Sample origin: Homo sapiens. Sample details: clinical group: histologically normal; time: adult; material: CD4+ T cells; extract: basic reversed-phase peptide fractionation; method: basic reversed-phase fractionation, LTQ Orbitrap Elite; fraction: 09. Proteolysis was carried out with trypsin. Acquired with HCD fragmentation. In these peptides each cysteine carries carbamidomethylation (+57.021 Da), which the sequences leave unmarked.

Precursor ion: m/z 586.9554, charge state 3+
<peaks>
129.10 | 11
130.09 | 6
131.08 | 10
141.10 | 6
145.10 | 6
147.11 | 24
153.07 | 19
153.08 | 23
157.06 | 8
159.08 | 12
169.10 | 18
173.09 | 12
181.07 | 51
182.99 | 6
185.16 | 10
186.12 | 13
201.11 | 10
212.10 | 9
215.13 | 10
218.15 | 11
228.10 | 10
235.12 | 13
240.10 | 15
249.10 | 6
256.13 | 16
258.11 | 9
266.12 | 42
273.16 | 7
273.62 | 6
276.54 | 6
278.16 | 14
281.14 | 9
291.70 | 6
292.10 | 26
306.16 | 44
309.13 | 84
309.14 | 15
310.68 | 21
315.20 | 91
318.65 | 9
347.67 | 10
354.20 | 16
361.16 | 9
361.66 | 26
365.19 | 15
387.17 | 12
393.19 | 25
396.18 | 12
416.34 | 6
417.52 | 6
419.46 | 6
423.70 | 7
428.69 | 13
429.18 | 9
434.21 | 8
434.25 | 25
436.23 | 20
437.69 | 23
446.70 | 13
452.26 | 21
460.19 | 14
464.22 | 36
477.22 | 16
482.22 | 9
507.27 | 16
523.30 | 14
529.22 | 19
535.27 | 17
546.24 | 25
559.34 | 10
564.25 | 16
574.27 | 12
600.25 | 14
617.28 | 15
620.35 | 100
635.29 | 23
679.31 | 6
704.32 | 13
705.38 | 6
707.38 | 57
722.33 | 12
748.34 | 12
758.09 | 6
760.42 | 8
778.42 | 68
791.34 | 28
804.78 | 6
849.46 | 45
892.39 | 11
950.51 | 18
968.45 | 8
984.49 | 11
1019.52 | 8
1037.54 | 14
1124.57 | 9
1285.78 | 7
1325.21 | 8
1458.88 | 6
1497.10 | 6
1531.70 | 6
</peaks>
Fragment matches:
  620.35 y6
  315.20 y3
  309.13 b2
  778.42 y8
  707.38 y7
  181.07 b1
  849.46 y9
  306.16 int. PAH
  791.34 b8-H2O
  292.10 b2-NH3
  361.66 b7++
  434.25 y4-H2O
  393.19 int. SPAH
  546.24 b5-H2O
  147.11 y1
  153.08 a1
  635.29 b6
  310.68 y6++
  452.26 y4
  169.10 int. PA
  950.51 y10
  564.25 b5
  477.22 b4
  256.13 int. PAS
  354.20 y7++
  617.28 b6-H2O
  309.14 b6-H2O++
  1037.54 y11
  460.19 b4-NH3
  523.30 y5
  446.70 b9-H2O++
  235.12 int. HP
  704.32 b7-H2O
  722.33 b7
  396.18 b8-H2O++
  173.09 int. TA
  159.08 int. AS
  129.10 y1-H2O
  218.15 y2
  892.39 b9-H2O
  131.08 int. AS-CO
  1124.57 y12
  482.22 b10-H2O++
  281.14 a2
  760.42 y8-H2O
  1019.52 y11-H2O
  273.62 b5-H2O++
  145.10 int. TA-CO
  130.09 y1-NH3
  141.10 int. PA-CO
Candidate peptides:
#1 [+43.0058]-HQPASASSTAASPAHPAK (0.99)
Mods: carbamylation on the N-terminus
Chemical formula: C73H115N25O26
Calculated mass: 1757.8445 Da
Error: -0.1 ppm
Share of listed intensity explained: 68%
Protein: E1A-binding protein p400 (EP400, Q96L91)
Species: Homo sapiens
Precursor neutral mass: 1757.844 Da